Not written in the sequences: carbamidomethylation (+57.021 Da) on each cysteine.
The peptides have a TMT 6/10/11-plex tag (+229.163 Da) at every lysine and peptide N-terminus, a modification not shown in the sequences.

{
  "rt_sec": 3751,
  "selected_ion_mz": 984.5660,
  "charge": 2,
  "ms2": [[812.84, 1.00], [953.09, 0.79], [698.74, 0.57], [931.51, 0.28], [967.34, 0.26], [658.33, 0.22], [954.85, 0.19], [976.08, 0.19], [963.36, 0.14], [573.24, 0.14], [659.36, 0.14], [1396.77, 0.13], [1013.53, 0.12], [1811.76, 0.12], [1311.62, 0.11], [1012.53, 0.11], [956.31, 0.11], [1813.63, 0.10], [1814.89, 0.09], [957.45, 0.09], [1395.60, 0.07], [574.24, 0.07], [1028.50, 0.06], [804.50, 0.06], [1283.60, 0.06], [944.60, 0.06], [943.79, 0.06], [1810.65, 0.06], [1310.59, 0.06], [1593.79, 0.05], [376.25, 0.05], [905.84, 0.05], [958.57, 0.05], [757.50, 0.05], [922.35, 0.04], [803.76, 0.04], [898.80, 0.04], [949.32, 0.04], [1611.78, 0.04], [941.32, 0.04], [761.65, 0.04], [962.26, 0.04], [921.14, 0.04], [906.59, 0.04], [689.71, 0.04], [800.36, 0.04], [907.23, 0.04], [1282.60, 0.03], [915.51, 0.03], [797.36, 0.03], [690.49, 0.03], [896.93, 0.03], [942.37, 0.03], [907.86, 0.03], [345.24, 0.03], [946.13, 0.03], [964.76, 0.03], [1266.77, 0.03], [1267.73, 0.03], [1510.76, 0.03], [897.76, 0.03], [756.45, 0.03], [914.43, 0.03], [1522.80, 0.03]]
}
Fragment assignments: 812.84 y13++, 698.74 y11++, 658.33 y4, 573.24 b3, 1012.53 y8, 956.31 b6, 574.24 b3 13C, 1310.59 b10, 376.25 y1, 757.50 y5, 800.36 b5, 915.51 y7, 345.24 b1, 1510.76 y12
Likeliest peptide: DLDINRPGTVPNAK
Estimated confidence: 0.99
Modifications: only the fixed ones
Chemical formula: C80[13C]8H148N22[15N]2O26
Calculated monoisotopic mass: 1967.1206 Da
Precursor error: -1.6 ppm
Explained intensity: 37%
Species: Mus musculus

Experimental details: The biological source of the sample is Mus musculus. Experimental condition: strain: C57BL/6J background; material: hippocampus; time: postnatal day 20; extract: total proteome (phospho-enrichment flow-through), high-pH reversed-phase fraction; tmt mix: 5 control and 5 Ndr1/2 double knockout hippocampi; fraction: high-pH fraction 4. The protease here was trypsin. Fragmentation by CID; spectra measured on Orbitrap Eclipse. Fragments were measured at unit resolution, so match them within 0.5 m/z.